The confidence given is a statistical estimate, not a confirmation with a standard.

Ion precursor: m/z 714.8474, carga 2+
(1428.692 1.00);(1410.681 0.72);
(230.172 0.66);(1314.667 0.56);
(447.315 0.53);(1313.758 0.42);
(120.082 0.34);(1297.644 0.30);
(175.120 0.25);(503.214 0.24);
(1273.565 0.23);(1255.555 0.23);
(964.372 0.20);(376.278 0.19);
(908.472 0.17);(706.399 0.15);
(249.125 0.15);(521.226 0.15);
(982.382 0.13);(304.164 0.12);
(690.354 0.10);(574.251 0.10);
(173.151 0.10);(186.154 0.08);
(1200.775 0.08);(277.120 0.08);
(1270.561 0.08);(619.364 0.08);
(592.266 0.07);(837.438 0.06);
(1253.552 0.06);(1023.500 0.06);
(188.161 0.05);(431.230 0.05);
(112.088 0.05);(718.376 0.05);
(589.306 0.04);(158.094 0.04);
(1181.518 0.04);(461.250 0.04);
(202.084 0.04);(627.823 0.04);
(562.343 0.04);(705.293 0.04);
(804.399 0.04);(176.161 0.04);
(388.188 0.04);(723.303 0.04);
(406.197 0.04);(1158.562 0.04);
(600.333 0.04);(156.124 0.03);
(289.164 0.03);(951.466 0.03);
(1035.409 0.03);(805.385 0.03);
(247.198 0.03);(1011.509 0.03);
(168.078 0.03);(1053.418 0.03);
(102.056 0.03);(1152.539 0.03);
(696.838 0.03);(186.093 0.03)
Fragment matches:
376.278	y1 +K(+229.16)
447.315	y2 +A
562.343	y3 +D
619.364	y4 +G
706.399	y5 +S
723.303	b4
982.382	b7 +SGD
1053.418	b8 +A
705.293	b4-H2O
964.372	b7-H2O
1035.409	b8-H2O
1428.692	precursor
230.172	whole tag
Putative peptide: (+229.16)-C(+57.02)DAM(+15.99)SGDAK(+229.16) - 99%
Modified residues: a TMT 6/10/11-plex tag on the N-terminus, carbamidomethylation on C1, oxidation on M4 and a TMT 6/10/11-plex tag on K9 | Precursor mass error: +0.8 ppm | Intensity explained: 35% | Bond coverage: 5 of 8 | Order not shown by the fragments: C1-M4

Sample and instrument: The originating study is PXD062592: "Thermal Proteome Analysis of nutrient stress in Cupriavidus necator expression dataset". The sample was obtained from Cupriavidus necator H16. Conditions of this sample: strain: H16; material: cells. Proteins were subjected to digestion with trypsin. The experiment used Q Exactive as its mass spectrometer. Note that fragments of known charge are reported as if singly charged.